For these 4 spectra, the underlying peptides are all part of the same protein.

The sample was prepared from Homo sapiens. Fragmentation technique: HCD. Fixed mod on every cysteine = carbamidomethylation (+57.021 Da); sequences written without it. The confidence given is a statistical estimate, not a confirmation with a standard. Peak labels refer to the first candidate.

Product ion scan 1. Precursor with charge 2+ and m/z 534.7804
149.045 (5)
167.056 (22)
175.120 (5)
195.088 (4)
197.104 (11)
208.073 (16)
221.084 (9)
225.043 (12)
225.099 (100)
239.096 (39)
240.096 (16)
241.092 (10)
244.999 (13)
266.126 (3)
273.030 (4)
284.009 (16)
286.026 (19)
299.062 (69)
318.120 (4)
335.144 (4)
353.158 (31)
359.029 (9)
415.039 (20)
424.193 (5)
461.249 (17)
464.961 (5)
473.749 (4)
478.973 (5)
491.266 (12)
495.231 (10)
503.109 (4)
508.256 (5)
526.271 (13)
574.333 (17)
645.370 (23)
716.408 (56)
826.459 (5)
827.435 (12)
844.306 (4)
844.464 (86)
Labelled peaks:
| m/z | ion |
|---|---|
| 175.12 | y1 |
| 461.25 | y4 |
| 574.33 | y5 |
| 645.37 | y6 |
| 716.41 | y7 |
| 844.46 | y8 |
| 491.27 | y9++ |
| 225.10 | b2 |
| 353.16 | b3 |
| 424.19 | b4 |
| 495.23 | b5 |
| 826.46 | y8-H2O |
| 827.44 | y8-NH3 |
| 335.14 | b3-H2O |
| 197.10 | a2 |
| 526.27 | precursor-NH3++ |
| 266.13 | internal-HQ |
First choice: SHQAAIASQR
Match confidence: high, 99%
Not ruled out: none found

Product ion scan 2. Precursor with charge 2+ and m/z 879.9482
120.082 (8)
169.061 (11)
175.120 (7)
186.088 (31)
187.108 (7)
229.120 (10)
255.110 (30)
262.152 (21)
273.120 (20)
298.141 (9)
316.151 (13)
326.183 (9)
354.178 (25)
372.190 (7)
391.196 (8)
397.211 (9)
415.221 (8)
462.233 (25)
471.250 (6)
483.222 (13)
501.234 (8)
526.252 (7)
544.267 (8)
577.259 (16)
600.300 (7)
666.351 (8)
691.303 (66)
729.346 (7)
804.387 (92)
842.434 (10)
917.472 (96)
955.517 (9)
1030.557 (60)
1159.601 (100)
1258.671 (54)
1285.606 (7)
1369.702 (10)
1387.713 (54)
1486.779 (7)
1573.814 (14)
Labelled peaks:
| m/z | ion |
|---|---|
| 175.12 | y1 |
| 262.15 | y2 |
| 391.20 | y3 |
| 462.23 | y4 |
| 577.26 | y5 |
| 691.30 | y6 |
| 804.39 | y7 |
| 917.47 | y8 |
| 1030.56 | y9 |
| 1159.60 | y10 |
| 1258.67 | y11 |
| 1387.71 | y12 |
| 1486.78 | y13 |
| 1573.81 | y14 |
| 186.09 | b2 |
| 273.12 | b3 |
| 372.19 | b4 |
| 501.23 | b5 |
| 600.30 | b6 |
| 729.35 | b7 |
| 842.43 | b8 |
| 955.52 | b9 |
| 1369.70 | y12-H2O |
| 169.06 | b2-NH3 |
| 255.11 | b3-H2O |
| 354.18 | b4-H2O |
| 483.22 | b5-H2O |
| 187.11 | internal-SV |
| 229.12 | internal-VE |
| 298.14 | internal-SVE-H2O |
| 316.15 | internal-SVE |
| 415.22 | internal-SVEV |
| 471.25 | internal-EVEI |
First choice: GQSVEVEILLNDAESR
Match confidence: high, 99%
Not ruled out: none found

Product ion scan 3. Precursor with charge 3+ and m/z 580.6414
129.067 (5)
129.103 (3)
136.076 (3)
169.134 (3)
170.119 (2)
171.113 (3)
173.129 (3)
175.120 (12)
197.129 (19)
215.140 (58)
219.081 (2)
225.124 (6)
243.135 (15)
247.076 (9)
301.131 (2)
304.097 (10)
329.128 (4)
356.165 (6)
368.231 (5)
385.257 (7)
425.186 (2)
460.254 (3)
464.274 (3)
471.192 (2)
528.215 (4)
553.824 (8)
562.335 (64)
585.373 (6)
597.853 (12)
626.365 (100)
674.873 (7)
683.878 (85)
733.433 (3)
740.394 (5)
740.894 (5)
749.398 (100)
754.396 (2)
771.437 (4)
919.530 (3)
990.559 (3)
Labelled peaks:
| m/z | ion |
|---|---|
| 175.12 | y1 |
| 385.26 | y3 |
| 585.37 | y5 |
| 771.44 | y7 |
| 464.27 | y8++ |
| 562.34 | y10++ |
| 597.85 | y11++ |
| 626.37 | y12++ |
| 683.88 | y13++ |
| 749.40 | y14++ |
| 243.14 | b2 |
| 368.23 | y3-NH3 |
| 553.82 | y10-NH3++ |
| 674.87 | y13-H2O++ |
| 740.39 | y14-H2O++ |
| 225.12 | b2-H2O |
| 356.17 | b3-H2O |
| 471.19 | b4-H2O |
| 528.22 | b5-H2O |
| 215.14 | a2 |
| 129.07 | internal-GA |
| 169.13 | internal-PV-CO |
| 197.13 | internal-PV |
| 219.08 | internal-MD-CO |
| 247.08 | internal-MD |
| 304.10 | internal-MDG |
| 740.89 | y14-H2O++ 13C |
First choice: EIMDGAPVRGESIPIR
Match confidence: high, 99%
Not ruled out: none found

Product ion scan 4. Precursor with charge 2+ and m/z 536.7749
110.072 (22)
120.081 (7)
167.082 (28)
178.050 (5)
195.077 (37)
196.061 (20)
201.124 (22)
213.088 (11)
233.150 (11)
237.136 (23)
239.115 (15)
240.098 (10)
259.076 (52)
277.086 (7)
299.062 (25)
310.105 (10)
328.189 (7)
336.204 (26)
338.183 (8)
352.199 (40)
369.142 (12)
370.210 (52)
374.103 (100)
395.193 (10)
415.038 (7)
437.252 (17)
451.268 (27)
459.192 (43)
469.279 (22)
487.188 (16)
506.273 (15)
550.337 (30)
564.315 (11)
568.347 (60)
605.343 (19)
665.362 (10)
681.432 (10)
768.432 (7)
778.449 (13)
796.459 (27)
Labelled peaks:
| m/z | ion |
|---|---|
| 233.15 | y2 |
| 370.21 | y3 |
| 469.28 | y4 |
| 568.35 | y5 |
| 681.43 | y6 |
| 796.46 | y7 |
| 277.09 | b2 |
| 352.20 | y3-H2O |
| 451.27 | y4-H2O |
| 550.34 | y5-H2O |
| 778.45 | y7-H2O |
| 213.09 | b2-CH4SO |
| 259.08 | b2-H2O |
| 374.10 | b3-H2O |
| 487.19 | b4-H2O |
| 237.14 | internal-VH |
| 239.12 | internal-HT |
| 328.19 | internal-DIV |
| 336.20 | internal-VVH |
| 338.18 | internal-VHT |
| 437.25 | internal-VVHT |
| 110.07 | imm. H |
First choice: EM[Oxidation]DIVVHTL
Match confidence: fairly high, 90%
Not ruled out: none found

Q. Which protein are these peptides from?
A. Vacuolar protein sorting-associated protein 26B (VPS26B, Q4G0F5).

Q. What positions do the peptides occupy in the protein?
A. GQSVEVEILLNDAESR (7-22), EMDIVVHTL (144-152), EIMDGAPVRGESIPIR (232-247), SHQAAIASQR (304-313).

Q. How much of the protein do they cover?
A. Sequence coverage is 15% (51 of 336 residues).